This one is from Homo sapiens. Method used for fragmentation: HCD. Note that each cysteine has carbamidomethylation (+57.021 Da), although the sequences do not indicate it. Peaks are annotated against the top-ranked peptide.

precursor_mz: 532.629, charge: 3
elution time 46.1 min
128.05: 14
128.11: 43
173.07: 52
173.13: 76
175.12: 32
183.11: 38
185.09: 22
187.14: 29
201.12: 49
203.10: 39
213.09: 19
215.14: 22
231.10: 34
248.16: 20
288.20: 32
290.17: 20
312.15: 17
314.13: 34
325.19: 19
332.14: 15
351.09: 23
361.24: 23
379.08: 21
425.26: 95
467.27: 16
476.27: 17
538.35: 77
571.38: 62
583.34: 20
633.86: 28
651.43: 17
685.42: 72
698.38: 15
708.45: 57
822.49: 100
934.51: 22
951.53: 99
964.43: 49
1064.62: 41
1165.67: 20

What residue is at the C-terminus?
It is arginine (R).

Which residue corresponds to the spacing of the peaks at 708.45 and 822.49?
The separation is 114.04, consistent with asparagine (N) at residue mass 114.04.

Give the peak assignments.
m/z 173.13: a2
m/z 175.12: y1
m/z 183.11: b2-H2O
m/z 185.09: internal TT-H2O
m/z 187.14: internal TL-CO
m/z 201.12: b2
m/z 203.10: internal TT
m/z 213.09: internal TE-H2O
m/z 215.14: internal TL
m/z 231.10: internal TE
m/z 288.20: y2
m/z 312.15: b3-H2O
m/z 314.13: internal TET-H2O
m/z 332.14: internal TET
m/z 425.26: y3
m/z 467.27: y8-H2O(2+)
m/z 476.27: y8(2+)
m/z 538.35: y4
m/z 583.34: y10(2+)
m/z 633.86: y11(2+)
m/z 651.43: y5
m/z 698.38: y12(2+)
m/z 708.45: y6
m/z 822.49: y7
m/z 934.51: y8-NH3
m/z 951.53: y8
m/z 1064.62: y9
m/z 1165.67: y10

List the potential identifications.
VTETTLENGLIHLR (99%)

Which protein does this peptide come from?
DNA polymerase subunit gamma-2 (POLG2, Q9UHN1), residues 443 to 456.

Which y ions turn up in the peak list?
y1, y2, y3, y4, y5, y6, y7, y8, y9, y10, y11 and y12.

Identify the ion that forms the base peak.
m/z 822.49 is assigned as y7, that is, the last 7 residues (NGLIHLR), charge 1+.